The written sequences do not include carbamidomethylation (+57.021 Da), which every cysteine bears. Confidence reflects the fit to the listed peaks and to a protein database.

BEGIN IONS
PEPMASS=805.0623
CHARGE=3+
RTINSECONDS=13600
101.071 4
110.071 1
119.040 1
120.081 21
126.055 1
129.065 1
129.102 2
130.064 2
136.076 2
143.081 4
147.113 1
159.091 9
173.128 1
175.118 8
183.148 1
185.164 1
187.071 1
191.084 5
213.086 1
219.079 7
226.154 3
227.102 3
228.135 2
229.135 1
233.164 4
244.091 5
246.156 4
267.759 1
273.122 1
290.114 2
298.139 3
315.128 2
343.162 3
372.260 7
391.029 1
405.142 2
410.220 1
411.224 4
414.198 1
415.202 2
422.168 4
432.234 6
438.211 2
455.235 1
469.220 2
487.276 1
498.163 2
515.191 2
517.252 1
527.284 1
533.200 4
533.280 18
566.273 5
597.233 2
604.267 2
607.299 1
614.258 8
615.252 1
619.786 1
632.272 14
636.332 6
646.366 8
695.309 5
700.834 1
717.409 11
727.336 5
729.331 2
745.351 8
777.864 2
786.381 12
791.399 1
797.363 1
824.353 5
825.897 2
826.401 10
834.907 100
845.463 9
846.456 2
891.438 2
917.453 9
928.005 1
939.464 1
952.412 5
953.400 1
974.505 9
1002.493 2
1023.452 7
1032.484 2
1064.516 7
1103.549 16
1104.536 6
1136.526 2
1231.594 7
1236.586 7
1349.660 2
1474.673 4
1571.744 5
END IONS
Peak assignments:
| m/z | ion |
|---|---|
| 175.118 | y1 +R |
| 246.156 | y2 +A |
| 432.234 | y3 +W |
| 533.280 | y4 +T |
| 646.366 | y5 +I |
| 717.409 | y6 +A |
| 845.463 | y7 +Q |
| 974.505 | y8 +E |
| 1103.549 | y9 +E |
| 1231.594 | y10 +Q |
| 1571.744 | y13 +PGW |
| 786.381 | y13^2 |
| 834.907 | y14^2 +P |
| 891.438 | y15^2 +L |
| 219.079 | b2 +SM |
| 290.114 | b3 +A |
| 405.142 | b4 +D |
| 533.200 | b5 +Q |
| 632.272 | b6 +V |
| 745.351 | b7 +L |
| 939.464 | b9 +PP |
| 415.202 | y3-NH3 |
| 607.299 | y10-H2O^2 |
| 700.834 | y11-NH3^2 |
| 729.331 | y12-NH3^2 |
| 777.864 | y13-NH3^2 |
| 825.897 | y14-H2O^2 |
| 826.401 | y14-NH3^2 |
| 515.191 | b5-H2O |
| 614.258 | b6-H2O |
| 615.252 | b6-NH3 |
| 727.336 | b7-H2O |
| 191.084 | a2 |
| 187.071 | internal AD |
| 228.135 | internal QV |
| 244.091 | internal DQ |
| 315.128 | internal ADQ |
| 343.162 | internal DQV |
| 414.198 | internal ADQV |
| 438.211 | internal PPGW |
| 469.220 | internal PGWQ |
| 566.273 | internal PPGWQ |
| 695.309 | internal PPGWQE |
| 101.071 | Imm-Q |
| 159.091 | Imm-W |
Likeliest peptide: SMADQVLPPGWQEEQAITWAR
Est. probability: 0.99
Modifications: none
Formula: C107H161N29O33S
Share of listed intensity explained: 68%
Taxon: Homo sapiens
Neutral mass: 2412.165 Da
Stretches of unproven order: S1-M2, G10-W11

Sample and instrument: The sample was prepared from Homo sapiens. Sample details: fraction: 08. The fragmentation method was HCD.